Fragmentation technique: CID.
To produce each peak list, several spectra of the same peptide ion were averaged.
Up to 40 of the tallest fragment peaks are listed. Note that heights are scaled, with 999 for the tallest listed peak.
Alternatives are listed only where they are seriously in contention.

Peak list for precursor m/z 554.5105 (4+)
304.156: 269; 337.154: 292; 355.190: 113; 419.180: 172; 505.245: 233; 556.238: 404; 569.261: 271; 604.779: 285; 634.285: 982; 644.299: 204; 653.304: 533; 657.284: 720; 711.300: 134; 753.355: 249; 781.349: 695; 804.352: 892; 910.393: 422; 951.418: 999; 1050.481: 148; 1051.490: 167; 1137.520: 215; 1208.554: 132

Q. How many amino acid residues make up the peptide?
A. Length: 19 residues.

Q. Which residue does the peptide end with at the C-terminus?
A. R, that is, arginine.

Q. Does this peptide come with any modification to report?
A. None.

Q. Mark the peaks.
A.
- y7, 951.418
- b6, 634.285
- y6, 804.352
- y5, 657.284
- b7, 781.349
- y11 2+, 653.304
- b8, 910.393
- y4, 556.238
- b3, 337.154
- y10 2+, 604.779
- y9 2+, 569.261
- y2, 304.156
- a7, 753.355
- b5, 505.245
- y9, 1137.520
- y11-H2O 2+, 644.299
- y3, 419.180
- y8 M+1, 1051.490
- y8, 1050.481
- y10, 1208.554
- int. PASV, 355.190

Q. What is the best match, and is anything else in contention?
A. AQHPAEFEPASVFFTHDER
Confidence: high, 99%
Competing matches: nothing close